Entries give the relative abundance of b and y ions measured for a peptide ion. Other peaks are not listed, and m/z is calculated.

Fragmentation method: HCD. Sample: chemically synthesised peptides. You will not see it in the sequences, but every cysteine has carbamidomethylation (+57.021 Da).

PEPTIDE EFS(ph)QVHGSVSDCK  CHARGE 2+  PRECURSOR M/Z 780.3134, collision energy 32
147.113 19 y1
277.118 2 b2
307.143 100 y2
422.170 10 y3
445.195 10 y8²⁺
494.729 3 y9²⁺
509.202 27 y4
558.759 7 y10²⁺
572.175 3 b4
608.271 7 y5
695.303 13 y6
752.324 60 y7
889.383 82 y8
988.452 16 y9
1116.510 10 y10

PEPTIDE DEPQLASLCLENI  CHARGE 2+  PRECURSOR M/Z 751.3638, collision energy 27
132.102 19 y1
245.077 27 b2
246.145 87 y2
342.130 4 b3
375.187 22 y3
470.188 38 b4
488.271 20 y4
583.272 67 b5
648.302 39 y5
654.309 100 b6
741.341 25 b7
761.386 18 y6
848.418 31 y7
854.425 18 b8
919.455 16 y8
1014.456 18 b9
1032.539 8 y9
1127.540 32 b10
1256.583 13 b11
1257.651 12 y11

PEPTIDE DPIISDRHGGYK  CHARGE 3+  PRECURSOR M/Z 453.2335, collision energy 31
147.113 11 y1
213.087 20 b2
310.176 3 y2
326.171 11 b3
359.193 9 y6²⁺
367.198 2 y3
416.707 6 y7²⁺
424.219 5 y4
460.223 58 y8²⁺
467.741 1 b8²⁺
516.765 100 y9²⁺
561.278 3 y5
573.307 47 y10²⁺
621.833 4 y11²⁺
717.379 3 y6
832.406 3 y7
919.438 18 y8
1032.522 4 y9

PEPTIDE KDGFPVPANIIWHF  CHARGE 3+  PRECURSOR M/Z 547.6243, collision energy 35
166.086 4 y1
244.129 17 b2
273.140 7 b5²⁺
301.151 2 b3
301.658 1 y4²⁺
303.145 76 y2
322.674 2 b6²⁺
371.200 4 b7²⁺
448.219 100 b4
463.740 1 b9²⁺
489.224 44 y3
499.266 29 y8²⁺
520.282 2 b10²⁺
545.272 48 b5
602.309 31 y4
644.340 84 b6
715.393 10 y5
812.430 11 b8
829.436 20 y6
900.473 14 y7
926.473 15 b9
997.525 24 y8
1039.557 2 b10

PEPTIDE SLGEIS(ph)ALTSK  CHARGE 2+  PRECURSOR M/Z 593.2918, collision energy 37
147.113 55 y1
201.123 100 b2
234.145 49 y2
258.145 41 b3
335.193 90 y3
387.187 17 b4
448.277 42 y4
519.314 21 y5
686.312 18 y6
985.460 11 y9

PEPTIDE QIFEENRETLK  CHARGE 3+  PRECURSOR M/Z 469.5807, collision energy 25
147.113 9 y1
242.150 3 b2
260.197 2 y2
361.245 2 y3
380.719 12 y6²⁺
445.241 21 y7²⁺
509.762 42 y8²⁺
583.296 100 y9²⁺
630.815 3 b10²⁺
639.838 7 y10²⁺

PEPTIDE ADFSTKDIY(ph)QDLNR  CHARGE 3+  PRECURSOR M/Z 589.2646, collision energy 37
175.119 42 y1
187.071 41 b2
289.162 29 y2
334.140 5 b3
402.246 83 y3
517.273 73 y4
622.787 36 y9²⁺
645.331 52 y5
673.311 16 y10²⁺
716.827 27 y11²⁺
765.341 17 b7
790.361 16 y12²⁺
847.875 5 y13²⁺
878.425 7 b8
888.361 75 y6
1001.445 53 y7
1116.472 100 y8
1244.567 10 y9
1345.615 4 y10